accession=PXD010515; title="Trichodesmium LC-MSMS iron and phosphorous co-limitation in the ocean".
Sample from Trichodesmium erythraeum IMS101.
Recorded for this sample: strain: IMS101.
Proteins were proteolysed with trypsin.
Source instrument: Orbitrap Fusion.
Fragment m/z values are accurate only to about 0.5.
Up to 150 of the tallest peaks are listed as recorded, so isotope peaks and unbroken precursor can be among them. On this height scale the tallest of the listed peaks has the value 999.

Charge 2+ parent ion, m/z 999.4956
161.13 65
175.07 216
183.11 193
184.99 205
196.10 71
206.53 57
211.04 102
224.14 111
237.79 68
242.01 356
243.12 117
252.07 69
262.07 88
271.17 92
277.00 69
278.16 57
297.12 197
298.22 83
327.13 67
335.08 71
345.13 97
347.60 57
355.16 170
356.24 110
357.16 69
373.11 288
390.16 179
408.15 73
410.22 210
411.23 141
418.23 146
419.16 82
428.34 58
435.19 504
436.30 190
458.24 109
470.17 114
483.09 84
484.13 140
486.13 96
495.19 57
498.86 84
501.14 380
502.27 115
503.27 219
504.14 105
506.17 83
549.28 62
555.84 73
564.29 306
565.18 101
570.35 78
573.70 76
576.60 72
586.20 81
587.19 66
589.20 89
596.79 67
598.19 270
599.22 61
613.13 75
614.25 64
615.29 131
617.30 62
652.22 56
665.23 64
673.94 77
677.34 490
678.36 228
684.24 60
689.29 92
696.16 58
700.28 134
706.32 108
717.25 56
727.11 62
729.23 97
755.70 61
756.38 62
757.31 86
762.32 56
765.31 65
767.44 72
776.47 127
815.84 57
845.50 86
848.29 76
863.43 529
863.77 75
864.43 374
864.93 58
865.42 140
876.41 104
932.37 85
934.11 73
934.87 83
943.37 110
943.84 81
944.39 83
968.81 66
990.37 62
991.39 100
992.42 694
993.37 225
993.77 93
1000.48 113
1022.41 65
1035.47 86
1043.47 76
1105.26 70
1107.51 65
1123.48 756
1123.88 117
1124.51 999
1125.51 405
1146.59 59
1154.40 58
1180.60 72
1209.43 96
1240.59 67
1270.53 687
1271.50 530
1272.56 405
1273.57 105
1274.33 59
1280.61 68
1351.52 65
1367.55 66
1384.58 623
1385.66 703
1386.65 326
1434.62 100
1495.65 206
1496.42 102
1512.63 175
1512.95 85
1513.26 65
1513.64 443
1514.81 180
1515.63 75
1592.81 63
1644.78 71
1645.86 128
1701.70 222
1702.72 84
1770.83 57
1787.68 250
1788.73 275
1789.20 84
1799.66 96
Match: IPSGMQNFMESVLEFIR
Match probability: 99%
Close rivals: none close
Modifications: none | Monoisotopic mass: 1996.9751 Da | Matched intensity: 38% | Species: Trichodesmium erythraeum
Peaks accounted for: [(1123.48, "y9"), (992.42, "y8"), (1270.53, "y10"), (1384.58, "y11"), (1271.50, "y10 13C"), (863.43, "y7"), (435.19, "y3"), (677.34, "y5"), (564.29, "y4"), (1788.73, "y15 13C"), (1787.68, "y15"), (678.36, "y5 13C"), (993.37, "y8 13C"), (175.07, "y1"), (1495.65, "y12-NH3"), (183.11, "a2"), (436.30, "y3 13C"), (1512.63, "y12"), (355.16, "b4"), (418.23, "y3-NH3"), (700.28, "a7"), (776.47, "y6"), (458.24, "a5"), (211.04, "b2"), (565.18, "y4 13C"), (1434.62, "b13"), (486.13, "b5"), (271.17, "y2-NH3"), (586.20, "a6"), (327.13, "a4"), (1367.55, "y11-NH3"), (614.25, "b6"), (990.37, "parent-H2O++")]